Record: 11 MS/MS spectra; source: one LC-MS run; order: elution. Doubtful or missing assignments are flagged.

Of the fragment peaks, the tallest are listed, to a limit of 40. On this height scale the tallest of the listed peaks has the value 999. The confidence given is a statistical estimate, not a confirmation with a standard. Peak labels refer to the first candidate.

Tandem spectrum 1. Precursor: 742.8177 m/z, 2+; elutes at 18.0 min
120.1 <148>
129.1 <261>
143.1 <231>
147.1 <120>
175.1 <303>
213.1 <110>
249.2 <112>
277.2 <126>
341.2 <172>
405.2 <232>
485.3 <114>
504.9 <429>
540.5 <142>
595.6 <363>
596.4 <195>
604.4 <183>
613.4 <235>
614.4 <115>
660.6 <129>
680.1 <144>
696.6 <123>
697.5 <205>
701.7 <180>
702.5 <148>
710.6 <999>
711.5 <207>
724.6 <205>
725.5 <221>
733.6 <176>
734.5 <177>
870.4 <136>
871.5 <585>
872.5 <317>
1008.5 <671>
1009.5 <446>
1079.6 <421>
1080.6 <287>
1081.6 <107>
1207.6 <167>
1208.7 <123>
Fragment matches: 175.1: y1, 249.2: a2, 277.2: b2, 405.2: b3, 485.3: y3, 504.9: y7++, 540.5: y8++, 604.4: y9++, 613.4: y4, 614.4: y4 iso1, 725.5: y5-NH3 or b6-NH3, 733.6: p-H2O++, 871.5: y6, 872.5: y6 iso1, 1008.5: y7, 1009.5: y7 iso1, 1079.6: y8, 1080.6: y8 iso1, 1207.6: y9, 1208.7: y9 iso1
Possible sequences:
* M(+15.99)EQAHEEQYFR with an M+1 precursor	99%
Species: Exaiptasia diaphana | Observed mass: 1483.621 Da (M+1 peak)

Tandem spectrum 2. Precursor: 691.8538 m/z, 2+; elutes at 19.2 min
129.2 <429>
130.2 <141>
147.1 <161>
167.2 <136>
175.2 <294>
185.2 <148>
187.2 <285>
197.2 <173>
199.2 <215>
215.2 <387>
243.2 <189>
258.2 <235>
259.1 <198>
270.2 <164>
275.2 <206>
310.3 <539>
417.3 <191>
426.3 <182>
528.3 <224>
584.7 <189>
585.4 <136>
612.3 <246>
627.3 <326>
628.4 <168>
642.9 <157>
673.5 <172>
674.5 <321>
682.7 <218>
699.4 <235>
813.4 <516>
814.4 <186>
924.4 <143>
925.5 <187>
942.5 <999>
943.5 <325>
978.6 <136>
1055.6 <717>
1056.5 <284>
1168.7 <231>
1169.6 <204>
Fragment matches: 175.2: y1, 187.2: a2, 197.2: b2-H2O, 215.2: b2, 310.3: b3-H2O, 426.3: y3, 528.3: y9++, 612.3: y5, 682.7: p-H2O++, 699.4: y6, 813.4: y7, 814.4: y7 iso1, 924.4: y8-H2O, 925.5: y8-NH3, 942.5: y8, 943.5: y8 iso1, 1055.6: y9, 1056.5: y9 iso1, 1168.7: y10, 1169.6: y10 iso1
Possible sequences:
* LTIIENSGEGH(+57.02)R	70%
* another sequence or form	30%
Observed mass: 1381.693 Da

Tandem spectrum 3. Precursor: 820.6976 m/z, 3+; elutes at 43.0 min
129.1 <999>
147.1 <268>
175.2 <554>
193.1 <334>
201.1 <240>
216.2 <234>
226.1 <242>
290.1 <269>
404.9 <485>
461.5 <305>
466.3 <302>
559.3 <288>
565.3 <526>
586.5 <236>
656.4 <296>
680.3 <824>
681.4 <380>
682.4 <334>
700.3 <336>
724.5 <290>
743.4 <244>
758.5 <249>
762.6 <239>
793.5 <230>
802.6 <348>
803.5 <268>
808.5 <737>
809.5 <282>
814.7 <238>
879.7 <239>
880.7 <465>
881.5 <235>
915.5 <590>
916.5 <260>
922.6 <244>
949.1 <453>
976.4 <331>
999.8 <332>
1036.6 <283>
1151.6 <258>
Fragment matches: 147.1: a2, 175.2: y1, 290.1: b3, 404.9: y6++, 461.5: y7++ or y11+++, 466.3: y3, 565.3: y4, 656.4: y10++, 680.3: y5, 681.4: y5 iso1, 700.3: b7, 762.6: y19+++ or b20+++, 808.5: y6, 809.5: y6 iso1, 814.7: p-H2O+++, 880.7: y14++, 949.1: y15++, 976.4: b9, 999.8: y16++, 1036.6: y8, 1151.6: y9
Possible sequences:
* SSDATTHFETAC(+57.02)DDIKDVYQR with an M+1 precursor	99%
Species: Exaiptasia diaphana | Observed mass: 2459.071 Da (M+1 peak)

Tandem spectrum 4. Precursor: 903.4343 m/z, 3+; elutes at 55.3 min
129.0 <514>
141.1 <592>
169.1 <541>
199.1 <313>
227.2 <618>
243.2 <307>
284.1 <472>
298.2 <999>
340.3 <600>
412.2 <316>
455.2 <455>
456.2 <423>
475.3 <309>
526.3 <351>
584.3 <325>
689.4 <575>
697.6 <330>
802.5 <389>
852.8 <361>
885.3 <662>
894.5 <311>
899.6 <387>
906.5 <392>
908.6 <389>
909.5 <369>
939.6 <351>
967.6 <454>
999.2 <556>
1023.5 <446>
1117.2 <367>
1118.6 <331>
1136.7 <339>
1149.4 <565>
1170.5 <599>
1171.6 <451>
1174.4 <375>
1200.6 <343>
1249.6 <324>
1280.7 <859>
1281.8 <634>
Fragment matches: 141.1: a2, 169.1: b2, 298.2: b3, 340.3: y5++, 526.3: b5, 885.3: y14++, 939.6: b9, 1149.4: y19++, 1200.6: y9
Possible sequences:
* APEIDSVVQQQQALDDKYDELM(+15.99)R with an M+1 precursor	60%
* another sequence or form	40%
Observed mass: 2707.281 Da (M+1 peak)

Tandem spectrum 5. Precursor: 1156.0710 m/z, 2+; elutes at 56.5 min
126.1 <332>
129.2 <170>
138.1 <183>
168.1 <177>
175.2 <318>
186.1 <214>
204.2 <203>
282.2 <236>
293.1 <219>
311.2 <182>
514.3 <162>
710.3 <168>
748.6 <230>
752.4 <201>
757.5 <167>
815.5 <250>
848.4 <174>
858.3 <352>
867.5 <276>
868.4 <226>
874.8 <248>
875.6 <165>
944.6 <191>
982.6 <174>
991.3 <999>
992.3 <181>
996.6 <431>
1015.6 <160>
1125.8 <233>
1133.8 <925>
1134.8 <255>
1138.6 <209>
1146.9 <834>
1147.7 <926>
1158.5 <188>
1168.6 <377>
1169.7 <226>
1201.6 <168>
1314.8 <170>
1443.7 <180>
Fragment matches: 175.2: y1, 748.6: b12++, 752.4: b6, 815.5: y8, 848.4: b14++, 858.3: y15++, 867.5: b7, 944.6: y9, 991.3: y17++, 996.6: b8, 1146.9: p-H2O++, 1201.6: y11, 1314.8: y12, 1443.7: y13
Possible sequences:
* TVEHERDELQEELSALAGQR with an M+1 precursor	99%
Species: Exaiptasia diaphana | Observed mass: 2310.127 Da (M+1 peak)

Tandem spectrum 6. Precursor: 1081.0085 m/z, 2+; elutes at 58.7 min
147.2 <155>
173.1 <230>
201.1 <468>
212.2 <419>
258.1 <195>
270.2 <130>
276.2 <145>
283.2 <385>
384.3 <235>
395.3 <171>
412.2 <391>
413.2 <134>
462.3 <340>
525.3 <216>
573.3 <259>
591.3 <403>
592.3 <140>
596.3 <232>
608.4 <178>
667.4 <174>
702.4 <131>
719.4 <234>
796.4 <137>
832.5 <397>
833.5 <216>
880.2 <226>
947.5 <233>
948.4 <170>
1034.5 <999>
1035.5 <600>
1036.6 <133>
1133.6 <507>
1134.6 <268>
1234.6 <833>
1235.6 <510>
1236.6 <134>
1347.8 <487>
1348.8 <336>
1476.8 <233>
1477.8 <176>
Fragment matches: 147.2: y1, 173.1: a2, 201.1: b2, 258.1: y2-H2O, 270.2: b3-H2O, 276.2: y2, 384.3: b4-H2O, 462.3: y3, 573.3: y4-H2O, 591.3: y4, 592.3: y4 iso1, 596.3: b6-NH3, 667.4: b7-NH3, 702.4: y5-NH3, 719.4: y5, 796.4: b8-NH3, 832.5: y6, 833.5: y6 iso1, 880.2: y15++, 947.5: y7, 948.4: y7 iso1, 1034.5: y8, 1035.5: y8 iso1, 1133.6: y9, 1134.6: y9 iso1, 1234.6: y10, 1235.6: y10 iso1, 1347.8: y11, 1348.8: y11 iso1, 1476.8: y12, 1477.8: y12 iso1
Possible sequences:
* AESNPNAELTVSDLQEWEK with an M+1 precursor	99%
Species: Exaiptasia diaphana | Observed mass: 2160.002 Da (M+1 peak)

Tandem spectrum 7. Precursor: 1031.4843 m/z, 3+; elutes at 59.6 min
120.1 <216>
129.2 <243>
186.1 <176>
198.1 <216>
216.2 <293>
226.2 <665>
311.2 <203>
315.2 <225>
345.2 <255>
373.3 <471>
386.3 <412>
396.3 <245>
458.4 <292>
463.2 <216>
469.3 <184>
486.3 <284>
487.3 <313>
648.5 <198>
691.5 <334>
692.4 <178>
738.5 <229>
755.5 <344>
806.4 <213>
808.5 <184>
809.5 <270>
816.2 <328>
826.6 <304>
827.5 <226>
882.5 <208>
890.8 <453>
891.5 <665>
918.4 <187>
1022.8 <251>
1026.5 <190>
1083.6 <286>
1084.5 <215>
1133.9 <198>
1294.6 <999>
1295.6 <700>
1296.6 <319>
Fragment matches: 120.1: imm. F, 198.1: b2-H2O, 216.2: b2, 315.2: b3, 386.3: b4, 463.2: y3, 691.5: y5, 692.4: y5 iso1, 738.5: b8-NH3, 755.5: b8, 806.4: y6, 808.5: b9-H2O, 809.5: b9-NH3, 826.6: b9, 890.8: y15++ or b18-H2O++, 1026.5: y8, 1083.6: y9, 1084.5: y9 iso1, 1133.9: y20++, 1294.6: y11, 1295.6: y11 iso1
Possible sequences:
* SQVALANAAPGAFIPQC(+57.02)TPNGGYDEVQC(+57.02)R with an M+1 precursor	95%
Species: Exaiptasia diaphana | Observed mass: 3091.431 Da (M+1 peak)

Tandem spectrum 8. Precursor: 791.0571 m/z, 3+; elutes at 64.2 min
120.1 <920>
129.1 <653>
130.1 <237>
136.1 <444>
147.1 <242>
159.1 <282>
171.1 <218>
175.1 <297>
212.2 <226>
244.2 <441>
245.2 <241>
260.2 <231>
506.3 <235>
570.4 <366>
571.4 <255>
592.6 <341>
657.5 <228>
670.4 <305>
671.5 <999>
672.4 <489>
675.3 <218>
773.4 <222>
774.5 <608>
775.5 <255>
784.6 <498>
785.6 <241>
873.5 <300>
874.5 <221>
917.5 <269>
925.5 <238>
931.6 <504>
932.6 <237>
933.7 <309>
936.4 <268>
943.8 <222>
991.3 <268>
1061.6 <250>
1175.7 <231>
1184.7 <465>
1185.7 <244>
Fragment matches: 120.1: imm. F, 129.1: y1-H2O, 147.1: y1, 244.2: y2, 506.3: b4, 570.4: y5, 671.5: y6, 672.4: y6 iso1, 784.6: y7, 785.6: y7 iso1, 917.5: b9-H2O, 931.6: y8, 932.6: y8 iso1, 933.7: y17++, 991.3: y18++, 1175.7: y10
Possible sequences:
* FDKDN(+0.98)GGSLNFDEFLTGLRPK	80%
* another sequence or form	20%
Observed mass: 2370.149 Da

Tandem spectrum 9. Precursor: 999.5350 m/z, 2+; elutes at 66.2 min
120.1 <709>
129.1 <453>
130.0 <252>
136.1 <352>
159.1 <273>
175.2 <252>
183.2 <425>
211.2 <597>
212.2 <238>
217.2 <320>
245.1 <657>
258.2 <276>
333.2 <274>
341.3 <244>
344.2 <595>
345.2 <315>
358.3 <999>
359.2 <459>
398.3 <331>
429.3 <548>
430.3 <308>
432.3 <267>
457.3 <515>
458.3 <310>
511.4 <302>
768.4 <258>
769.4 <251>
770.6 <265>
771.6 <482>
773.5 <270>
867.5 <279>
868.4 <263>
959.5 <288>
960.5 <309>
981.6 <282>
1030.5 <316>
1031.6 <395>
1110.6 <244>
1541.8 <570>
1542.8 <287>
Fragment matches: 120.1: imm. F, 129.1: y1-H2O, 183.2: a2, 211.2: b2, 258.2: y2-H2O, 333.2: y3, 358.3: b3, 429.3: a4, 432.3: y4, 457.3: b4, 773.5: y7, 959.5: y9, 1030.5: y10
Possible sequences:
* LPFVPGNEIAGEVIEVGEK with an M+1 precursor	85%
* LPFVPGN(+0.98)EIAGEVIEVGEK	5%
The 1 Da shift has two readings: isotope or deamidation.
Species: Exaiptasia diaphana | Observed mass: 1997.055 Da (M+1 peak)

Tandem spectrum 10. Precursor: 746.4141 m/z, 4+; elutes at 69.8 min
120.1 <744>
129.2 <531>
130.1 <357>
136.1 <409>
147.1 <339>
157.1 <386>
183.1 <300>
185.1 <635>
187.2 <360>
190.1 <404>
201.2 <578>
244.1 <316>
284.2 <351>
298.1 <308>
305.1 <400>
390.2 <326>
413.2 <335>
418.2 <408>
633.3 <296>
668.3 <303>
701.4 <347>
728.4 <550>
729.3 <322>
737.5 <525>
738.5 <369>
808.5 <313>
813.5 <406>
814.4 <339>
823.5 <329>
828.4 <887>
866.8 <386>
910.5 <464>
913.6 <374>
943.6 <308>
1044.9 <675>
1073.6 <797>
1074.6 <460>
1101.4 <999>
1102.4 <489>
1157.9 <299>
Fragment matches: 147.1: y1, 157.1: a2, 185.1: b2, 284.2: b3, 668.3: b7, 808.5: y14++, 828.4: y22+++, 1044.9: y18++, 1101.4: y19++, 1157.9: y20++
Possible sequences:
* LAVTDPAILDELDIDEKTKETLLANIK with an M+1 precursor	90%
Species: Exaiptasia diaphana | Observed mass: 2981.627 Da (M+1 peak)

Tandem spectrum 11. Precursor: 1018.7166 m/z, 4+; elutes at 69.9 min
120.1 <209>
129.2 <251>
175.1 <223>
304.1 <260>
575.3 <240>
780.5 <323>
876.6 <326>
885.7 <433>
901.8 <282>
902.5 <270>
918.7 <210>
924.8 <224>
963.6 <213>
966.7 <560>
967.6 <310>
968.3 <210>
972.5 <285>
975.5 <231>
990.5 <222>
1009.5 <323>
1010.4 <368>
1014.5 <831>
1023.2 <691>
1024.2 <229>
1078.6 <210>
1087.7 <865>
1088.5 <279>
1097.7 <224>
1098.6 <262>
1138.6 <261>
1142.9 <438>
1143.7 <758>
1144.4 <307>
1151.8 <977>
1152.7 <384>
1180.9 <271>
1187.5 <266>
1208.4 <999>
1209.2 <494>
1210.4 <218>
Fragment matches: 175.1: y1, 304.1: y2, 575.3: y5, 780.5: b7 or y14++, 885.7: b15++, 901.8: y16++, 924.8: y24+++, 966.7: y17++, 1023.2: y18++, 1078.6: y19-H2O++, 1087.7: y19++, 1143.7: y29+++, 1151.8: y20++, 1187.5: b10, 1208.4: y21++
Possible sequences:
* ADEAQQHYDEINNKLQELENELEEAEARADAAEER with an M+1 precursor	85%
* another sequence or form	15%
Species: Exaiptasia diaphana | Observed mass: 4070.837 Da (M+1 peak)

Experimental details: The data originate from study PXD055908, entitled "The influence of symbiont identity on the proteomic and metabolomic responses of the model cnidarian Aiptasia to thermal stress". Material from Exaiptasia diaphana was analysed. Sample conditions: material: host tissue fraction (symbionts removed). The protein sample was treated with trypsin for digestion. Fragmentation by HCD; spectra measured on Orbitrap Fusion Lumos. The fragment scans are low resolution (about ±0.5 m/z).